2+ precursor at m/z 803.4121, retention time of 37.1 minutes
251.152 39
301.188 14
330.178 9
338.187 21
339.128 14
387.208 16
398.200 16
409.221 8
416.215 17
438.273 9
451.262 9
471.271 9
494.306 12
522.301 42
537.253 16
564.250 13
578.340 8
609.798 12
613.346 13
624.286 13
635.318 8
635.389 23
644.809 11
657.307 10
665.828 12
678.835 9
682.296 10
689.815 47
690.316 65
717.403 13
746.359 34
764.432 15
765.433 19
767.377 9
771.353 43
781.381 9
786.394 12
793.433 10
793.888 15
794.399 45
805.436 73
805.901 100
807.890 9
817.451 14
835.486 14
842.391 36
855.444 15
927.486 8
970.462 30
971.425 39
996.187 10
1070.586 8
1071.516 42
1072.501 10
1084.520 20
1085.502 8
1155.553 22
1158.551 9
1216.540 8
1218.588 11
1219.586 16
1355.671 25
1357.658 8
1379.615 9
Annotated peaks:
301.188: y3
416.215: y4
771.353: y7
842.391: y8
971.425: y9
1084.520: y10
1155.553: y11
1355.671: y13
251.152: b2
522.301: b5
635.389: b6
764.432: b7
817.451: b8-H2O
644.809: b12-NH3++
494.306: a5
794.399: p-H2O++
409.221: int(HSIA)
Suggested sequence: IHSIAIEAPEEN[+0.9840]GPK
Est. probability: 0.98
Modified residues: deamidation on N12
Molecular formula: C70H112N18O25
Calculated mass: 1604.8046 Da
Precursor error: +3.1 ppm
Intensity explained: 33%
Bond coverage: 8 of 14
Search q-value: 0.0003
Stretches of unproven order: I1-H2, S3-I4, P9-E11, G13-K15

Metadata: Organism(s): Adineta vaga. Sample details: material: whole animal soluble protein extract. The peptides result from digestion with trypsin. These spectra were measured on timsTOF Pro.